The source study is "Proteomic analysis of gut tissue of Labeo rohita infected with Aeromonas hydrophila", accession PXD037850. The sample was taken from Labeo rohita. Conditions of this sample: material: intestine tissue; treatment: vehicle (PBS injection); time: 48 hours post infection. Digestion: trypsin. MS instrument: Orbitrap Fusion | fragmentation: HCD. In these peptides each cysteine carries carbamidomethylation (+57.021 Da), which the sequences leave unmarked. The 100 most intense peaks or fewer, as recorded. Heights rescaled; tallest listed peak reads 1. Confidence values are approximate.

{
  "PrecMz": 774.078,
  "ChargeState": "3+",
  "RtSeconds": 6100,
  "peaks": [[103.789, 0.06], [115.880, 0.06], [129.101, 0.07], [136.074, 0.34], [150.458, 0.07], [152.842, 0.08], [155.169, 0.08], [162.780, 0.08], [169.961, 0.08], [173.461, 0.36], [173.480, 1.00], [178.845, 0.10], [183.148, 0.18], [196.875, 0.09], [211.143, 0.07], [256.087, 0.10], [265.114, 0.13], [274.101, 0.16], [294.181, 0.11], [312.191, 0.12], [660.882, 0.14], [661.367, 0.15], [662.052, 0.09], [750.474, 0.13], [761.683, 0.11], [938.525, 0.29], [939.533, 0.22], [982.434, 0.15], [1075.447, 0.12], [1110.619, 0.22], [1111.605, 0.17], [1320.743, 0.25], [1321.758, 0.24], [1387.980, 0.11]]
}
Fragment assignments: y6+ (750.474) | y8+ +GM (938.525) | y10+ +TA (1110.619) | y12+ +PL (1320.743) | y12++ (660.882) | b3+ +DGT (274.101) | y1-H2O+ (129.101) | b3-H2O+ (256.087) | b9-H2O+ (982.434) | internal-PLT-H2O (294.181) | internal-PLT (312.191) | imm(Y) (136.074) | y8+ iso1 (939.533) | y12+ iso1 (1321.758)
Candidate peptides:
#1 DGTYTVTYVPLTAGMYTLLLK - 0.90
Modified residues: none; Calculated monoisotopic mass: 2319.2072 Da; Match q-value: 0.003; Neutral mass: 2319.212 Da; Order not shown by the fragments: D1-T3, Y4-V9, P10-L11, T12-A13, G14-M15, Y16-K21